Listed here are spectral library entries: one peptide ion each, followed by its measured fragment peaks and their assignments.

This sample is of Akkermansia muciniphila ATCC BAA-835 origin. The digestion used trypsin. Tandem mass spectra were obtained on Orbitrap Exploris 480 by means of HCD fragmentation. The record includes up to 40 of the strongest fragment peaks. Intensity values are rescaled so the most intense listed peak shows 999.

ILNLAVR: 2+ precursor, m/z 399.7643
104.0527(33);
120.0809(33);
129.1022(53);
130.0864(14);
143.1181(16) "AV-CO internal";
147.1126(25);
171.1128(10) "AV internal";
173.1287(16);
175.1190(63) "y1";
185.1637(14);
199.1805(370) "a2";
200.1395(24) "LN-CO internal";
227.1753(119) "b2";
228.1345(42) "LN internal";
257.1613(28) "y2-NH3";
269.6528(11);
274.1869(26) "y2";
278.1536(16);
299.1721(30) "NLA internal";
328.1985(22) "y3-NH3";
341.2192(43) "b3";
345.2248(107) "y3";
365.1851(20);
436.2238(48);
438.2231(13);
441.2718(35);
458.3087(149) "y4";
514.8040(12);
546.2797(11);
550.3065(10);
555.3245(79) "y5-NH3";
572.3515(999) "y5";
583.3218(30);
668.4089(49) "y6-NH3";
685.4360(408) "y6";
696.4026(19)
Chance of being right: 0.99

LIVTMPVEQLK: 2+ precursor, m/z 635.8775
104.0529(92) "imm(M)";
110.0714(128);
120.0808(443);
129.1022(364) "y1-H2O";
147.1128(114) "y1";
173.1286(142) "VT-CO internal";
199.1806(792) "a2";
201.1236(116) "VT internal";
227.1755(602) "b2";
235.1194(186);
299.1358(94);
309.1194(159);
318.1756(111);
326.2435(82) "b3";
327.1298(102);
364.1609(85);
381.2257(121);
409.2819(100) "b4-H2O";
454.2294(143) "PVEQ internal";
465.2447(119);
517.2988(116) "y4";
567.3087(88);
577.3486(84);
605.2809(146);
629.3481(92);
646.3694(109);
653.8076(252);
663.3979(148);
664.3815(232);
681.4220(226);
713.4204(999) "y6";
823.4556(83);
844.4621(287) "y7";
845.4496(96);
873.4143(81);
943.4526(130);
945.5080(537) "y8";
1044.5767(619) "y9";
1072.4952(174);
1306.6066(189)
Chance of being right: 0.99